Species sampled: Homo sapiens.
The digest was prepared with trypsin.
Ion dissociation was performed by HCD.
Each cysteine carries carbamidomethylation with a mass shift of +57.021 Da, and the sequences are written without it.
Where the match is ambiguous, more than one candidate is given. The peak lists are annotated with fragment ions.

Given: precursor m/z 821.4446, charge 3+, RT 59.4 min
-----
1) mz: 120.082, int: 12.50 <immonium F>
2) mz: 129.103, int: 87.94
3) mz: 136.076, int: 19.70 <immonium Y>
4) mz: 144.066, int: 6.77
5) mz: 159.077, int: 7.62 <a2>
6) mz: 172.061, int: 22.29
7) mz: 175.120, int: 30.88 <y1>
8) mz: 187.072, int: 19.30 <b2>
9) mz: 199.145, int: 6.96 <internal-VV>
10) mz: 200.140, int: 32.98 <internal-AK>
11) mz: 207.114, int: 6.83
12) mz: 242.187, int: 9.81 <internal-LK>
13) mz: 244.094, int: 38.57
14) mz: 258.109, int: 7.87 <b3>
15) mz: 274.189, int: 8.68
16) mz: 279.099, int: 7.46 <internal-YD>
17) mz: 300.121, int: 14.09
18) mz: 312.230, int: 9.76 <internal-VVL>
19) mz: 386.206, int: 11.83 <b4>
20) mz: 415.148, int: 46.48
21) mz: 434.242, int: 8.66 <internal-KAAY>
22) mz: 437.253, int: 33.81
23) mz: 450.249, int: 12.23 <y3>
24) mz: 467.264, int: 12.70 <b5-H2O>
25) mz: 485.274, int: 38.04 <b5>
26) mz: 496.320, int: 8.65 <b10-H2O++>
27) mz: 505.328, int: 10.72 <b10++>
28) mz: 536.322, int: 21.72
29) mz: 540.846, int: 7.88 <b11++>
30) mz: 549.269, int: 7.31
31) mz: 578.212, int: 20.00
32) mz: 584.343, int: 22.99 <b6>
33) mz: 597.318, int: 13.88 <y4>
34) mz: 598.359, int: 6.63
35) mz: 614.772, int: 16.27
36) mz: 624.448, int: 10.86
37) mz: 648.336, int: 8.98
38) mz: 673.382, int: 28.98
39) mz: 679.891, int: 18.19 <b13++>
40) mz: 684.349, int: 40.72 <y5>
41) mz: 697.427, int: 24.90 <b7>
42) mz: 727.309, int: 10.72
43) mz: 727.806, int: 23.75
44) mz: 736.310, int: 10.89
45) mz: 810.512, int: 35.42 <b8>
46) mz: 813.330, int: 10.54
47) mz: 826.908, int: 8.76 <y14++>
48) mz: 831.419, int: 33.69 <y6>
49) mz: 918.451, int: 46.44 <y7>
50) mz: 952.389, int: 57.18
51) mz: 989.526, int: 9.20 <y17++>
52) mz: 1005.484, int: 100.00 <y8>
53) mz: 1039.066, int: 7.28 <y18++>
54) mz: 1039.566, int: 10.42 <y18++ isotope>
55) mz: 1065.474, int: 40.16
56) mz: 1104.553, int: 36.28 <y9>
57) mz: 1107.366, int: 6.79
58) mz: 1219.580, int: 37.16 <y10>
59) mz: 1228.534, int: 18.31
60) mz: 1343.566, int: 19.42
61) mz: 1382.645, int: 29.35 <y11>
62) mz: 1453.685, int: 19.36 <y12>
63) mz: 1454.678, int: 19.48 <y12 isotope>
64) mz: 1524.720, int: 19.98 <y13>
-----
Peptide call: GEAKVVLLKAAYDVSSFSFFQR (prob. 0.99)
Mass error: +4.6 ppm
Bonds covered: 19 of 21
Organism: Homo sapiens
Order not shown by the fragments: G1-E2, F20-Q21